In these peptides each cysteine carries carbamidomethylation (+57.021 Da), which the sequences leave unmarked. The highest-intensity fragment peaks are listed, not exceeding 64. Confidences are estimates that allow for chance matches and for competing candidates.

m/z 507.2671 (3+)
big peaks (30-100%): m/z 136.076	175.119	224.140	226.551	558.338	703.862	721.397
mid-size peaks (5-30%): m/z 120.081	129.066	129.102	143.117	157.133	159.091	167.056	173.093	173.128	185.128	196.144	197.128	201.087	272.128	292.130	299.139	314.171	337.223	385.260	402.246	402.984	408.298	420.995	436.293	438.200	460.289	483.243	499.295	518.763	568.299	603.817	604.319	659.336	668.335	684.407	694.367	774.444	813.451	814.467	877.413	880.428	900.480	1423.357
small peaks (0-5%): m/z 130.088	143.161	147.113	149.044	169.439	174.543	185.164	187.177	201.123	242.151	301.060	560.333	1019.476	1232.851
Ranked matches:
1) LAEAVAAAEAEYRR | 99%
Precursor mass error: +0.3 ppm | Intensity explained: 39% | Bonds covered: 8 of 13 | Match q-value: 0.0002 | From protein: Caprin-1 dimerization domain-containing protein (FOMPIDRAFT_1163614, S8FEH1)
Fragment matches: 136.08: immonium Y, 157.13: a2, 175.12: y1, 185.13: b2, 242.15: int(AVA), 314.17: b3, 483.24: y8++, 518.76: y9++, 568.30: y10++, 603.82: y11++, 604.32: y11++ iso1, 659.34: y12-H2O++, 668.34: y12++, 694.37: y5, 703.86: y13++, 877.41: y7-NH3, 1019.48: y9-NH3

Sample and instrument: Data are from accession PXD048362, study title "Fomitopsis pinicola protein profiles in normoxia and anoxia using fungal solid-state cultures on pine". This one is from Fomitopsis pinicola. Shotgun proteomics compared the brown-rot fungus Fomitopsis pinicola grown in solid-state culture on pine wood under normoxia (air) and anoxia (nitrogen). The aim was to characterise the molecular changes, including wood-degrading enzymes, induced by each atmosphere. The enzyme used for digestion was trypsin. What were the spectra measured on? Orbitrap Exploris 480.